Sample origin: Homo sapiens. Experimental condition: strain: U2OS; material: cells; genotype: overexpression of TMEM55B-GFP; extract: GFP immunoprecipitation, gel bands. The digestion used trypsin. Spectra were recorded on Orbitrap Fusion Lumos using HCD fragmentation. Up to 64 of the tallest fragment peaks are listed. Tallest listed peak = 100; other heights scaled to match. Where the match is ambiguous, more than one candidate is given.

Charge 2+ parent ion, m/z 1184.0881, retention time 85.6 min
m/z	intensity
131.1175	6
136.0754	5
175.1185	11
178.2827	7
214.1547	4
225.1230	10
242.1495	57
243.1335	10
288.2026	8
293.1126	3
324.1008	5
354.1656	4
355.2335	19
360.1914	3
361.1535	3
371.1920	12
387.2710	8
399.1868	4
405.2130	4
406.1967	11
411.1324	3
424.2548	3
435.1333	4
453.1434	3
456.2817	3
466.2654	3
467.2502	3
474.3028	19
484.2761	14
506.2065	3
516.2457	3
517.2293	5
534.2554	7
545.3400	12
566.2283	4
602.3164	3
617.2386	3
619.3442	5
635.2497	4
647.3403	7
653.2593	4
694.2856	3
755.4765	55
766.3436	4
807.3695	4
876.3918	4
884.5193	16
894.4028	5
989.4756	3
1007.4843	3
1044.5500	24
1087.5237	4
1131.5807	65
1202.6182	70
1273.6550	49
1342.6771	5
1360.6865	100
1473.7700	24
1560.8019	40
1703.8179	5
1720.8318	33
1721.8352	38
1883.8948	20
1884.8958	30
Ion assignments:
- 175.1185: y1
- 288.2026: y2
- 387.2710: y3
- 474.3028: y4
- 545.3400: y5
- 755.4765: y7
- 884.5193: y8
- 1044.5500: y9
- 1131.5807: y10
- 1202.6182: y11
- 1273.6550: y12
- 1360.6865: y13
- 1473.7700: y14
- 1560.8019: y15
- 1720.8318: y16
- 1883.8948: y17
- 242.1495: b2
- 355.2335: b3
- 484.2761: b4
- 647.3403: b5
- 807.3695: b6
- 894.4028: b7
- 1007.4843: b8
- 1342.6771: y13-H2O
- 1703.8179: y16-NH3
- 225.1230: b2-NH3
- 466.2654: b4-H2O
- 467.2502: b4-NH3
- 876.3918: b7-H2O
- 989.4756: b8-H2O
- 214.1547: a2
- 456.2817: a4
- 619.3442: a5
- 243.1335: int. LE
- 293.1126: int. EY
- 324.1008: int. YC(cam)
- 361.1535: int. C(cam)SL
- 371.1920: int. QLE
- 406.1967: int. LEY
- 411.1324: int. YC(cam)S
- 435.1333: int. EYC(cam)-H2O
- 453.1434: int. EYC(cam)
- 534.2554: int. QLEY
- 566.2283: int. LEYC(cam)
- 136.0754: imm Y
- 1721.8352: y16 isotope
- 1884.8958: y17 isotope
ID: LQLEYC(cam)SLSAASC(cam)EPLASVLR [99%]
Mods: carbamidomethylation on C6 and carbamidomethylation on C13
Calculated mass: 2366.1610 Da
Precursor error: +0.3 ppm
Explained intensity: 93%
Cleavages seen: 18 of 20
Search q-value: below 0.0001
Species: Homo sapiens
Measured neutral mass: 2366.162 Da
Stretches of unproven order: L1-Q2, P15-L16